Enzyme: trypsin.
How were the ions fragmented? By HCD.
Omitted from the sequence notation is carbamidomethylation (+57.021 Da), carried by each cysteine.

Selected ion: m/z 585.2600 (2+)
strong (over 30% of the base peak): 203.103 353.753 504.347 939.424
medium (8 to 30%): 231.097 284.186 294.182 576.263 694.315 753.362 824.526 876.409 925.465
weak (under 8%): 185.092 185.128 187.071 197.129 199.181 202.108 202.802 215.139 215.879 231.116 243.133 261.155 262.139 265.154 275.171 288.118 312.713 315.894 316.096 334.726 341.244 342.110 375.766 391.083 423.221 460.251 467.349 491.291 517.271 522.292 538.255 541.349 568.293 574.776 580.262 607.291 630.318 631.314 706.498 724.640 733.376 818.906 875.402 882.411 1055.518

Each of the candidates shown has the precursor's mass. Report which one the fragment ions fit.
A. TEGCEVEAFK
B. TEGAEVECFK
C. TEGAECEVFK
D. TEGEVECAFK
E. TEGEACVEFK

E.

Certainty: 99%
Identified fragments: a2 = 203.10 | b2 = 231.10 | b3 = 288.12 | y2 = 294.18 | y3 = 423.22 | y4 = 522.29 | parent-H2O++ = 576.26 | y6 = 753.36 | y7 = 882.41 | y8 = 939.42